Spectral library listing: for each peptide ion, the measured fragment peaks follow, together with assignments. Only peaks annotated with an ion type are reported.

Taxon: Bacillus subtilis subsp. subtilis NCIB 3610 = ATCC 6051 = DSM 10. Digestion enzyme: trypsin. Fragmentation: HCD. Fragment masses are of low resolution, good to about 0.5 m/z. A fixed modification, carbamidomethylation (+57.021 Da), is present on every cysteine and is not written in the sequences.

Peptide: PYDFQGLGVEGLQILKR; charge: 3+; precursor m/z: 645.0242
233.25|8871 <a2>
261.19|2035 <b2>
303.30|2019 <y2>
376.30|6845 <b3>
385.87|745 <y6^2>
399.28|617 <y3-NH3>
414.42|2436 <y7^2>
416.35|3818 <y3>
417.28|619 <y3 iso1>
439.85|1498 <b8^2>
478.88|2108 <y8^2>
495.28|1559 <a4>
523.22|1622 <b4>
528.33|710 <y9^2>
529.41|5156 <y4>
556.97|2810 <y10^2>
613.52|1155 <y11^2>
642.03|4084 <y12^2>
651.22|1455 <b5>
657.37|6420 <y5>
658.42|1234 <y5 iso1>
690.21|510 <b6-H2O>
706.07|1931 <y13^2>
708.23|2915 <b6>
709.33|688 <b6 iso1>
779.61|2507 <y14^2>
821.39|1114 <b7>
827.53|9999 <y7>
828.65|3300 <y7 iso1>
837.20|5527 <y15^2>
878.38|2654 <b8>
879.50|850 <b8 iso1>
918.71|4077 <y16^2>
956.59|9335 <y8>
957.63|3386 <y8 iso1>
977.43|747 <b9>
1055.67|1540 <y9>
1056.74|580 <y9 iso1>
1112.68|7265 <y10>
1113.82|3039 <y10 iso1>
1163.47|776 <b11>
1164.63|473 <b11 iso1>
How sure: confident, 99%